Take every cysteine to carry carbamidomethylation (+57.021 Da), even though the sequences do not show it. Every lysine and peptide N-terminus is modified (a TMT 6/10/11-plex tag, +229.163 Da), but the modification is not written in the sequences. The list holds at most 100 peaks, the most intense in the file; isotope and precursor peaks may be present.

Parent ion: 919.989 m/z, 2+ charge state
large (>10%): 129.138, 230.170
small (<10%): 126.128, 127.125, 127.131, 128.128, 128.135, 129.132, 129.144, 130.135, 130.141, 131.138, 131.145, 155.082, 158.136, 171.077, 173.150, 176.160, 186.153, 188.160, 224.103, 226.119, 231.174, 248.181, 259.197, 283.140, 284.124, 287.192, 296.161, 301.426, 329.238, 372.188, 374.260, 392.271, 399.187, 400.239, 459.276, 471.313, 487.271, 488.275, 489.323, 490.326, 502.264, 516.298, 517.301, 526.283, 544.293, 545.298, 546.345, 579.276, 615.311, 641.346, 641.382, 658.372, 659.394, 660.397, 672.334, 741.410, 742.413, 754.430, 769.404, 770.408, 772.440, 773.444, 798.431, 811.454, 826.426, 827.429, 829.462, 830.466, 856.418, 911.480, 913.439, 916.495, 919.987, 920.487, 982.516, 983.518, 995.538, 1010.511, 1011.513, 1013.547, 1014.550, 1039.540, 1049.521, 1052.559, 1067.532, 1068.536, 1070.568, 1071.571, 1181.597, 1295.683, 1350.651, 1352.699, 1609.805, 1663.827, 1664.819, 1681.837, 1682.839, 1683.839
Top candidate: GP(ox)SGPQGPSGP(ox)P(ox)GP(ox)K (probable, 90%)
Formula: C73[13C]8H129N19[15N]2O27; Share of listed intensity explained: 87%; Cleavages seen: 13 of 14; Taxon: Mus musculus; Observed mass: 1837.963 Da
Assignments:
* 129.138 = tag reporter
* 230.170 = tag ion
* 772.440 = y5
* 544.293 = b4
* 769.404 = b6
* 126.128 = tag reporter
* 489.323 = y2
* 826.426 = b7
* 829.462 = y6
* 659.394 = y4
* 741.410 = a6
* 1070.568 = y9
* 287.192 = b1
* 546.345 = y3
* 919.987 = precursor++
* 127.125 = tag reporter
* 130.141 = tag reporter
* 1067.532 = b10
* 1013.547 = y8
* 487.271 = b3
* 128.135 = tag reporter
* 459.276 = a3
* 127.131 = tag reporter
* 1010.511 = b9
* 131.145 = tag reporter
* 773.444 = y5 isotope
* 982.516 = a9
* 920.487 = precursor++ isotope
* 516.298 = a4
* 131.138 = tag reporter
* 130.135 = tag reporter
* 827.429 = b7 isotope
* 259.197 = a1
* 1014.550 = y8 isotope
* 830.466 = y6 isotope
* 770.408 = b6 isotope
* 1068.536 = b10 isotope
* 798.431 = a7
* 1071.571 = y9 isotope
* 129.132 = tag reporter
* 128.128 = tag reporter
* 916.495 = y7
* 1350.651 = b13
* 226.119 = int(PQ)
* 1011.513 = b9 isotope
* 1039.540 = a10
* 660.397 = y4 isotope
* 742.413 = a6 isotope
* 129.144 = tag reporter
* 284.124 = int(GP(ox)P(ox))
* 400.239 = b2
* 641.382 = y4-H2O
* 545.298 = b4 isotope
* 1295.683 = y11
* 1352.699 = y12
* 983.518 = a9 isotope
* 490.326 = y2 isotope
* 471.313 = y2-H2O
* 911.480 = precursor-NH3++
* 231.174 = tag ion isotope
* 155.082 = int(GP)
* 1181.597 = y10-NH3
* 1049.521 = b10-H2O
* 995.538 = y8-H2O
* 526.283 = b4-H2O
* 1052.559 = y9-H2O
* 488.275 = b3 isotope
* 283.140 = int(GPQ)
* 517.301 = a4 isotope
* 171.077 = int(GP(ox))
* 641.346 = b5

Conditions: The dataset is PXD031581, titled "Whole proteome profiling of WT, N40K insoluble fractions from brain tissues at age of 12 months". Sampled organism(s): Mus musculus. Conditions of this sample: run type: fraction series; material: hippocampus; time: 12 months of age; extract: RIPA-insoluble fraction (8 M urea, 2% SDS); tmt mix: wild type and N40K transgenic; fraction: 34. Proteins were digested with trypsin. Instrument = Q Exactive HF; fragmentation = HCD.